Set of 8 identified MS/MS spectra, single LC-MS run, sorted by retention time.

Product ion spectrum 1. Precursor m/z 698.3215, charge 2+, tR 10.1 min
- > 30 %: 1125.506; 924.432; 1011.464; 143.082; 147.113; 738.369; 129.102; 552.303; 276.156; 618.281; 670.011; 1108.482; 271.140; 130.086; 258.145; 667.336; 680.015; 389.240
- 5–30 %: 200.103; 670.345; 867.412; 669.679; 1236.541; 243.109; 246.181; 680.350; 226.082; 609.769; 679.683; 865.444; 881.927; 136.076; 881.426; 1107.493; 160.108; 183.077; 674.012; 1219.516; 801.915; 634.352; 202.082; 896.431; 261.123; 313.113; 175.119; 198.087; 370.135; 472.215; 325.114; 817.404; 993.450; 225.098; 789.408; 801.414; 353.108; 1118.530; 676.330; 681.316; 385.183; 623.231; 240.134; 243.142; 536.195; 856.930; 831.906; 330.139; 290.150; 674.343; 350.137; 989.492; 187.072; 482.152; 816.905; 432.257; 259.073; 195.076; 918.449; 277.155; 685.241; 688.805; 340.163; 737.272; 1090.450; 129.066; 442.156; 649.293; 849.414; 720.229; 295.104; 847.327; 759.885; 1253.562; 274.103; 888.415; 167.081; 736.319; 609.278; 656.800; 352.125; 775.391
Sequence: AAQNSGEADYIEK
Chance of being right: 0.99
Intensity explained: 60%
Measured neutral mass: 1394.628 Da
Explained peaks:
129.102: y1-H2O
130.086: y1-NH3
136.076: immonium Y
143.082: b2
147.113: y1
187.072: internal GE
200.103: internal AQ
202.082: internal NS
243.109: internal QN
243.142: a3
258.145: y2-H2O
271.140: b3
274.103: internal SGE
276.156: y2
277.155: internal YI
330.139: internal QNS
350.137: internal ADY
385.183: b4
389.240: y3
472.215: b5
552.303: y4
618.281: y11-H2O++
667.336: y5
738.369: y6
867.412: y7
924.432: y8
993.450: y9-H2O
1011.464: y9
1107.493: y10-H2O
1108.482: y10-NH3
1125.506: y10
1236.541: y11-NH3
1253.562: y11

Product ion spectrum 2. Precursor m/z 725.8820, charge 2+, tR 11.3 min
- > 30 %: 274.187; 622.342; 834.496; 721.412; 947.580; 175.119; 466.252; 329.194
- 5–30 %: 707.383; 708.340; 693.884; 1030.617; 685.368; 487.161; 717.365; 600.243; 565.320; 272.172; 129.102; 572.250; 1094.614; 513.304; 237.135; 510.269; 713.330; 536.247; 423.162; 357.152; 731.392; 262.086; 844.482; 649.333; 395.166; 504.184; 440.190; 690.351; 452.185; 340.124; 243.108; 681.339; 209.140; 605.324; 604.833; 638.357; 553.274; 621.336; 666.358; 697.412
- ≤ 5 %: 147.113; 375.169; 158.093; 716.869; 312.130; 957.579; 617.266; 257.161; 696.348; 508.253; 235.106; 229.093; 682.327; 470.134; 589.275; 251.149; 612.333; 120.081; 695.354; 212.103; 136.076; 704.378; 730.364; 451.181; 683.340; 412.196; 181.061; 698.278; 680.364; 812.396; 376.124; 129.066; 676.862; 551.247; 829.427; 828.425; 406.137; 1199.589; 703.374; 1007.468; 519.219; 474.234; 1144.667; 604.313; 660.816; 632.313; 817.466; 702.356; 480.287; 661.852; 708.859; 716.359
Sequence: AGNNM(ox)LLVGVHGPR
Chance of being right: 0.99
Intensity explained: 59%
Measured neutral mass: 1449.749 Da
Explained peaks:
129.066: b2
158.093: y1-NH3
175.119: y1
209.140: internal VH-CO
229.093: internal NN
237.135: internal VH
243.108: b3
262.086: internal NM(ox)
272.172: y2
329.194: y3
340.124: b4-NH3
357.152: b4
375.169: internal NM(ox)L
440.190: b5-CH4SO
466.252: y4
487.161: b5-NH3
504.184: b5
553.274: b11-NH3++
565.320: y5
589.275: a6
600.243: b6-NH3
604.833: y11++
617.266: b6
622.342: y6
661.852: y12++
666.358: b7-CH4SO
693.884: prec-CH4SO++
704.378: y7-NH3
713.330: b7-NH3
717.365: prec-NH3++
721.412: y7
812.396: b8-NH3
817.466: y8-NH3
829.427: b8
834.496: y8
947.580: y9
1030.617: y10-CH4SO
1094.614: y10

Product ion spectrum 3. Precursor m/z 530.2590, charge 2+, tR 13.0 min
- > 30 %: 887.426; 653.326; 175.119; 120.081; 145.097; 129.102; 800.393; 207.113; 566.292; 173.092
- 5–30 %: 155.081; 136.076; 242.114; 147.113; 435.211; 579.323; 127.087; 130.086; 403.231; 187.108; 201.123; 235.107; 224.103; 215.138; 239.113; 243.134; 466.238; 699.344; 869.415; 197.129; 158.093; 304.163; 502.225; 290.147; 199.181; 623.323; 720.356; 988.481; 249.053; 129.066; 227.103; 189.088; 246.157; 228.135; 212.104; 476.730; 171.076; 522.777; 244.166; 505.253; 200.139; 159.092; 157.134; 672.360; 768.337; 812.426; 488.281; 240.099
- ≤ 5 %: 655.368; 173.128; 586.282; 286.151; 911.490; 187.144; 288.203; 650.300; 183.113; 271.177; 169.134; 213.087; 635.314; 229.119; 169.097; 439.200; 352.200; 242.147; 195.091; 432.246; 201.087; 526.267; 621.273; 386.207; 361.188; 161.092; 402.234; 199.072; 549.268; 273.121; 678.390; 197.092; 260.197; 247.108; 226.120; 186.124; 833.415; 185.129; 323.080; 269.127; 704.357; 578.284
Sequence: ATSFSYLDR
Chance of being right: 0.99
Intensity explained: 59%
Measured neutral mass: 1058.503 Da
Explained peaks:
120.081: immonium F
136.076: immonium Y
145.097: a2
155.081: b2-H2O
158.093: y1-NH3
161.092: internal TS-CO
171.076: internal TS-H2O
173.092: b2
175.119: y1
189.088: internal TS
201.123: internal LD-CO
207.113: internal SF-CO
229.119: internal LD
235.107: internal SF
242.114: b3-H2O
273.121: y2-NH3
290.147: y2
386.207: y3-NH3
403.231: y3
435.211: y7-H2O++
549.268: y4-NH3
566.292: y4
635.314: y5-H2O
653.326: y5
800.393: y6
869.415: y7-H2O
887.426: y7
988.481: y8

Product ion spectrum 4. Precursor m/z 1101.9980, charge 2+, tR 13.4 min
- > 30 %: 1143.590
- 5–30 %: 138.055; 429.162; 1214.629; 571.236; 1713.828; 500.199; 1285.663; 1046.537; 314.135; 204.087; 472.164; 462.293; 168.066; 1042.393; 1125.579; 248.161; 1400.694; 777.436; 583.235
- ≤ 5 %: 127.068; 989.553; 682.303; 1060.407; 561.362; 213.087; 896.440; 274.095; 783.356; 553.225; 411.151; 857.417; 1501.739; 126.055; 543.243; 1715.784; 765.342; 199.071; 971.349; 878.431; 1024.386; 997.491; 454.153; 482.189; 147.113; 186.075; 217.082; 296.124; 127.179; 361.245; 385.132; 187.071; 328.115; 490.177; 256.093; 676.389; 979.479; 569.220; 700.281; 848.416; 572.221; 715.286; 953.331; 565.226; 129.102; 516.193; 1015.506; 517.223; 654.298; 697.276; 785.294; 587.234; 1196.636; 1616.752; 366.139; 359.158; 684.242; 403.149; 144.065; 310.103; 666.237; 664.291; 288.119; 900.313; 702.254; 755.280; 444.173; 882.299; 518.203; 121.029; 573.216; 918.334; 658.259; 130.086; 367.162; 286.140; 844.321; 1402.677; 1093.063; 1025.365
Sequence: ESEGSPDTDAAPGPDTDVTLTK
Chance of being right: 0.99
Intensity explained: 66%
Measured neutral mass: 2201.981 Da
Explained peaks:
129.102: y1-H2O
130.086: y1-NH3
147.113: y1
187.071: internal EG
199.071: b2-H2O
213.087: internal PD
217.082: b2
248.161: y2
288.119: internal TDA
296.124: internal PDT-H2O
314.135: internal PDT
328.115: b3-H2O
359.158: internal TDAA
361.245: y3
367.162: internal PGPD
385.132: b4-H2O
403.149: b4
429.162: internal PDTD
462.293: y4
472.164: b5-H2O
490.177: b5
500.199: internal PDTDA
561.362: y5
569.220: b6-H2O
571.236: internal PDTDAA
583.235: internal PGPDTD
587.234: b6
676.389: y6
684.242: b7-H2O
702.254: b7
777.436: y7
785.294: b8-H2O
848.416: y17-H2O++
857.417: y17++
918.334: b9
1042.393: b11-H2O
1046.537: y10
1060.407: b11
1125.579: y11-H2O
1143.590: y11
1214.629: y12
1285.663: y13
1400.694: y14
1501.739: y15
1713.828: y17

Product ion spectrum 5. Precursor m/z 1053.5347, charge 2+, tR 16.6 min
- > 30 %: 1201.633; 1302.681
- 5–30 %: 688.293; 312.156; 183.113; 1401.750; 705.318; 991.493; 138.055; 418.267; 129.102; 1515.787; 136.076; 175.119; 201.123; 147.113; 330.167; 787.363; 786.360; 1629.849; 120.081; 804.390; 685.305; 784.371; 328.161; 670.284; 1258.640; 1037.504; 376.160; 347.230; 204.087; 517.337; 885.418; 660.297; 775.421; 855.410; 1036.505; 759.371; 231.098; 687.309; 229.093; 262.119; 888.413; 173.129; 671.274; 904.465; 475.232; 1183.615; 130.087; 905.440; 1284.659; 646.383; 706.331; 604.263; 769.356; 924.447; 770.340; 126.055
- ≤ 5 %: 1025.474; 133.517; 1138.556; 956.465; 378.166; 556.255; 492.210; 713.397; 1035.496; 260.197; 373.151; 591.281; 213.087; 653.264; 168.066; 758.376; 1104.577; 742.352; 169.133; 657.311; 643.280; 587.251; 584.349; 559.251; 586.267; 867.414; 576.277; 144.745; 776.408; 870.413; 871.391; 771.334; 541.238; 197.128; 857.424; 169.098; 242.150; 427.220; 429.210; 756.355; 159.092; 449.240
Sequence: VTEFNNVTPLSEEEVASIK
Chance of being right: 0.99
Intensity explained: 65%
Measured neutral mass: 2105.055 Da
Explained peaks:
120.081: immonium F
129.102: y1-H2O
130.087: y1-NH3
147.113: y1
173.129: a2
183.113: b2-H2O
201.123: b2
213.087: internal TE-H2O
229.093: internal NN
231.098: internal TE
260.197: y2
262.119: internal FN
312.156: b3-H2O
328.161: internal NNV
330.167: b3
347.230: y3
376.160: internal FNN
378.166: internal TEF
418.267: y4
427.220: internal PLSE
429.210: internal NNVT
475.232: internal FNNV
492.210: internal TEFN
517.337: y5
591.281: b5
646.383: y6
685.305: internal PLSEEE
687.309: b6-H2O
688.293: b6-NH3
705.318: b6
775.421: y7
787.363: b7-NH3
804.390: b7
888.413: b8-NH3
904.465: y8
905.440: b8
991.493: y9
1104.577: y10
1183.615: y11-H2O
1201.633: y11
1284.659: y12-H2O
1302.681: y12
1401.750: y13
1515.787: y14
1629.849: y15

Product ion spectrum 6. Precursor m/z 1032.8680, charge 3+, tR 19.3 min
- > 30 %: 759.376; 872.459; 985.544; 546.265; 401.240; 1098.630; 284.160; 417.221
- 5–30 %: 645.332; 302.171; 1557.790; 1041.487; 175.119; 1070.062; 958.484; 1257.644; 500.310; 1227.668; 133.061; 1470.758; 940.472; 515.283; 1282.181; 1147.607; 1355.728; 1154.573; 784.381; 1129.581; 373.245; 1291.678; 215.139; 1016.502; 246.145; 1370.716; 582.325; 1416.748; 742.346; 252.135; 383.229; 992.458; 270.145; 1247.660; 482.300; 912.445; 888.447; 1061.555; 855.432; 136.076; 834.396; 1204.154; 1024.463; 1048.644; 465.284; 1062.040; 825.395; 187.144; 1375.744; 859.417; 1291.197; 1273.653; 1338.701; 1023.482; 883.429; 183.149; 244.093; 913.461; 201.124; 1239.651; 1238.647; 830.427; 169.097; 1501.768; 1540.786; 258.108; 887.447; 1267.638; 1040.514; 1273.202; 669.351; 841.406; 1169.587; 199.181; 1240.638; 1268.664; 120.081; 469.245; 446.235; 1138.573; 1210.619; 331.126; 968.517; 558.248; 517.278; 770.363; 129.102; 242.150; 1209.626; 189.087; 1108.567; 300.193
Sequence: TSLVVSQDGAPLGSNLSDQELLLNVENQR
Chance of being right: 0.99
Intensity explained: 59%
Measured neutral mass: 3095.582 Da
Explained peaks:
169.097: internal AP
175.119: y1
189.087: b2
201.124: internal SL
244.093: internal QD
258.108: internal QE
284.160: b3-H2O
300.193: internal SLV
302.171: b3
331.126: internal SQD
373.245: a4
383.229: b4-H2O
401.240: b4
417.221: y3
469.245: internal PLGSN
482.300: b5-H2O
500.310: b5
546.265: y4
582.325: internal PLGSNL
645.332: y5
742.346: y6-NH3
759.376: y6
830.427: b8
855.432: y7-NH3
872.459: y7
887.447: b9
940.472: b10-H2O
958.484: b10
968.517: y8-NH3
985.544: y8
1070.062: y19++
1098.630: y9
1227.668: y10
1338.701: y11-NH3
1355.728: y11
1470.758: y12
1557.790: y13

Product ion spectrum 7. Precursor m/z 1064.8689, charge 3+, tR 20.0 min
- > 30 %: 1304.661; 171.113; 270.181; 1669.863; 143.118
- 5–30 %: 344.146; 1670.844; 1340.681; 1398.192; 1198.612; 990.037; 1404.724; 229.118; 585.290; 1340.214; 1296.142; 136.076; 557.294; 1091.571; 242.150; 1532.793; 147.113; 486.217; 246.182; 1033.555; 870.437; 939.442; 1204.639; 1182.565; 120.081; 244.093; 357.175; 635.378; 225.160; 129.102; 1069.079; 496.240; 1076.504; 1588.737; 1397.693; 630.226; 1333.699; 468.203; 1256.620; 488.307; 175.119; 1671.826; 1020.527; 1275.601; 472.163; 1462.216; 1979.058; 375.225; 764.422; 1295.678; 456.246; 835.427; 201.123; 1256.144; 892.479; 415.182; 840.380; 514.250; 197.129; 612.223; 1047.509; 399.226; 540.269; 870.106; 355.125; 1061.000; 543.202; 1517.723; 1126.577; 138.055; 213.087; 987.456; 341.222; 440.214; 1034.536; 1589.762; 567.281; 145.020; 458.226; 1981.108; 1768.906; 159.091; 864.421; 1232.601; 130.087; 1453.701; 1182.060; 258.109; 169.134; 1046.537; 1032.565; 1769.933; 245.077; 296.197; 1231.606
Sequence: GLVEDAPDGSDASPLVHQAELAQQEFLEVK
Chance of being right: 0.90
Intensity explained: 61%
Measured neutral mass: 3191.585 Da
Explained peaks:
120.081: immonium F
129.102: y1-H2O
130.087: y1-NH3
143.118: a2
147.113: y1
171.113: b2
201.123: internal VE-CO
213.087: internal PD
229.118: internal VE
245.077: internal ED
246.182: y2
258.109: internal QE
270.181: b3
344.146: internal VED
375.225: y3
399.226: b4
415.182: internal VEDA
488.307: y4
496.240: b5-H2O
514.250: b5
543.202: internal PDGSDA
557.294: a6
567.281: b6-H2O
585.290: b6
635.378: y5
764.422: y6
835.427: y14++
892.479: y7
990.037: y17++
1020.527: y8
1033.555: y18++
1069.079: y19++
1091.571: y9
1126.577: y20++
1198.612: y22++
1204.639: y10
1256.144: y23++
1296.142: y24-NH3++
1304.661: y24++
1333.699: y11
1397.693: y26++
1398.192: y26++ isotope
1404.724: y12
1453.701: y27-NH3++
1462.216: y27++
1532.793: y13
1669.863: y14
1768.906: y15
1979.058: y17

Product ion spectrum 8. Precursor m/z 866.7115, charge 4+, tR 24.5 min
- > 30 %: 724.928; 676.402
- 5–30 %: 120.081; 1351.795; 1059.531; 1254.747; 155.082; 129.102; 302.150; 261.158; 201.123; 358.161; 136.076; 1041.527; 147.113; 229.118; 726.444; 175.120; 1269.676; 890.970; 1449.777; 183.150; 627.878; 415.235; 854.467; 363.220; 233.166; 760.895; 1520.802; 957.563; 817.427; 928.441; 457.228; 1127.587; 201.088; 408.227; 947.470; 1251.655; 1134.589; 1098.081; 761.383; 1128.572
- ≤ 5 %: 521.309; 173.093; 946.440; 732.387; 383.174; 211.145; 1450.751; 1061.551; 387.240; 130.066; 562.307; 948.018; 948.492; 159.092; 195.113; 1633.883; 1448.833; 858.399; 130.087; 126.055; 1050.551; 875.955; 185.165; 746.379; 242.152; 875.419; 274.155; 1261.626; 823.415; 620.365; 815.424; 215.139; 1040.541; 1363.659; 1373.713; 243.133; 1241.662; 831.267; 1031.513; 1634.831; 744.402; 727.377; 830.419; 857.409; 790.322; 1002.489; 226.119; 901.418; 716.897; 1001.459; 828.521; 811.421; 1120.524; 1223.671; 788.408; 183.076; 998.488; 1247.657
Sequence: EALFYNHALPLPGFIFLASDIYDHVVLFNK
Chance of being right: 0.99
Intensity explained: 33%
Measured neutral mass: 3462.817 Da
Explained peaks:
120.081: immonium F
129.102: y1-H2O
130.087: y1-NH3
136.076: immonium Y
147.113: y1
173.093: a2
183.076: b2-H2O
201.088: b2
261.158: y2
302.150: internal PGF
408.227: y3
415.235: internal LPGF
521.309: y4
562.307: internal PGFIF
620.365: y5
732.387: y19+++
760.895: y13++
817.427: y14++
857.409: b7-H2O
875.419: b7
890.970: y15++
928.441: b8-H2O
946.440: b8
1040.541: y18-H2O++
1041.527: b9-H2O
1059.531: b9
1098.081: y19++
1134.589: y9
1247.657: y10
1251.655: b11-H2O
1269.676: b11
1520.802: y13
1633.883: y14

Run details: Recorded for this sample: strain: H9c2. The enzyme used for digestion was trypsin. Acquired with HCD fragmentation.